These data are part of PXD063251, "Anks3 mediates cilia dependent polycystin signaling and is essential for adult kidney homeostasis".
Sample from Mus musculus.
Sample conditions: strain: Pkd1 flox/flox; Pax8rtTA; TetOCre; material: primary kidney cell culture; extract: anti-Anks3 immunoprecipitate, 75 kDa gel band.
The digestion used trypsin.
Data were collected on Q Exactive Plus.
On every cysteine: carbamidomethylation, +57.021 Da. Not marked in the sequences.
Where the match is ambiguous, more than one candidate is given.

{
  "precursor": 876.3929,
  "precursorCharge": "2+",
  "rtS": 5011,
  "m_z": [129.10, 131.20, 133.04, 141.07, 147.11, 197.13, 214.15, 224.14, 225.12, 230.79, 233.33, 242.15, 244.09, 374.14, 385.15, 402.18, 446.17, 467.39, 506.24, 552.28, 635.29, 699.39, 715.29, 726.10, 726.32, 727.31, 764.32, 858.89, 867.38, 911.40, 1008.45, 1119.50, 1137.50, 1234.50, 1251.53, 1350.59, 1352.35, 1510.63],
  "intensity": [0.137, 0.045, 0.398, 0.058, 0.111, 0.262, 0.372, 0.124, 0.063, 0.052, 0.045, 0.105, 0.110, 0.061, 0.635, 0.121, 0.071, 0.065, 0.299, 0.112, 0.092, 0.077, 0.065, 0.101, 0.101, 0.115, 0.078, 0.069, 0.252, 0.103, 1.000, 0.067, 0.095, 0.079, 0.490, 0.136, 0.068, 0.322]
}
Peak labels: 147.11 -> y1+ | 506.24 -> y4+ | 635.29 -> y5+ | 764.32 -> y6+ | 911.40 -> y7+ | 1008.45 -> y8+ | 1137.50 -> y9+ | 1251.53 -> y10+ | 1350.59 -> y11+ | 1510.63 -> y12+ | 242.15 -> b2+ | 402.18 -> b3+ | 129.10 -> y1-H2O+ | 1119.50 -> y9-H2O+ | 1234.50 -> y10-NH3+ | 224.14 -> b2-H2O+ | 225.12 -> b2-NH3+ | 385.15 -> b3-NH3+ | 726.32 -> b6-H2O+ | 727.31 -> b6-NH3+ | 214.15 -> a2+ | 867.38 -> p-H2O++ | 244.09 -> int. NE | 133.04 -> immonium C(cam)
Peptide: QLCVNEPFEETEEK, probability 0.99
Calculated mass: 1750.7720 Da
Bond coverage: 10 of 13
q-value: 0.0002
Source protein: Myotubularin-related protein 10 (Mtmr10, Q7TPM9)
Taxon: Mus musculus